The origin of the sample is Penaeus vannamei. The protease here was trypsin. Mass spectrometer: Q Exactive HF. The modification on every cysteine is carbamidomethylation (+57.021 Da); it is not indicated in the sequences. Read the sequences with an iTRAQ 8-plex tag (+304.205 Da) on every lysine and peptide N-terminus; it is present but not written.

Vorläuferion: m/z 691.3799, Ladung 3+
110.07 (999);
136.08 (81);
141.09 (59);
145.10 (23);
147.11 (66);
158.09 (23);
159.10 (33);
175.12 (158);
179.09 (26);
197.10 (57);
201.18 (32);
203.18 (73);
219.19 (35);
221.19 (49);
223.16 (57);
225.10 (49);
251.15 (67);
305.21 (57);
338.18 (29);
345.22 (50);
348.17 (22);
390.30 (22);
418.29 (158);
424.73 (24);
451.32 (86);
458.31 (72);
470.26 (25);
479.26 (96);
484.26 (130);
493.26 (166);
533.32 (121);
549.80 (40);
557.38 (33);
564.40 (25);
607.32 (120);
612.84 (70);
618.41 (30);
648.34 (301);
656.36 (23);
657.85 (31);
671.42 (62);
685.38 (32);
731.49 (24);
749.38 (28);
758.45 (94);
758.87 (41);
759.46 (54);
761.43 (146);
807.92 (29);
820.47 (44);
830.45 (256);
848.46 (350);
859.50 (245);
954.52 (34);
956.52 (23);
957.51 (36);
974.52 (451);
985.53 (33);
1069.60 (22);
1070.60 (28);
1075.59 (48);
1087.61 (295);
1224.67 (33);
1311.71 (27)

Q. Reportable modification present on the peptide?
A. The answer is no.

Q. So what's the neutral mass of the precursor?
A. 2071.118 Da, the result of (m/z minus 1.00728) times 3.

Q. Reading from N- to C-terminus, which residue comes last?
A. R, that is, arginine.

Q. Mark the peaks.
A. 175.12 y1 +R; 345.22 y3 +AV; 458.31 y4 +L; 557.38 y5 +V; 671.42 y6 +N; 758.45 y7 +S; 859.50 y8 +T; 974.52 y9 +D; 1087.61 y10 +L; 1224.67 y11 +H; 612.84 y11^2; 1311.71 y12 +S; 656.36 y12^2; 418.29 b1 +I; 533.32 b2 +D; 648.34 b3 +D; 761.43 b4 +L; 848.46 b5 +S; 985.53 b6 +H; 493.26 b6^2; 549.80 b7^2 +L; 607.32 b8^2 +D; 657.85 b9^2 +T; 807.92 b12^2 +SNV; 158.09 y1-17; 956.52 y9-18; 957.51 y9-17; 1069.60 y10-18; 1070.60 y10-17; 830.45 b5-18; 484.26 b6-18^2; 749.38 b11-18^2; 390.30 a1; 820.47 a5; 685.38 prec-18^3; 197.10 int SH-28; 223.16 int HL-28; 225.10 int SH; 251.15 int HL; 338.18 int LSH; 110.07 H immonium

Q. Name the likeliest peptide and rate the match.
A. IDDLSHLDTSNVLAVR
Est. probability: 0.99

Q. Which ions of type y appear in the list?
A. y1, y3, y4, y5, y6, y7, y8, y9, y10, y11 and y12.

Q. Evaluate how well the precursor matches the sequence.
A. theoretical_mz=691.3812; error=-1.8 ppm.

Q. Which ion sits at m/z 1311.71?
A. Assignment for m/z 1311.71: y12, i.e. the last 12 residues (SHLDTSNVLAVR), charge 1+.

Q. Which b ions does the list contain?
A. b1, b2, b3, b4, b5, b6, b7, b8, b9 and b12.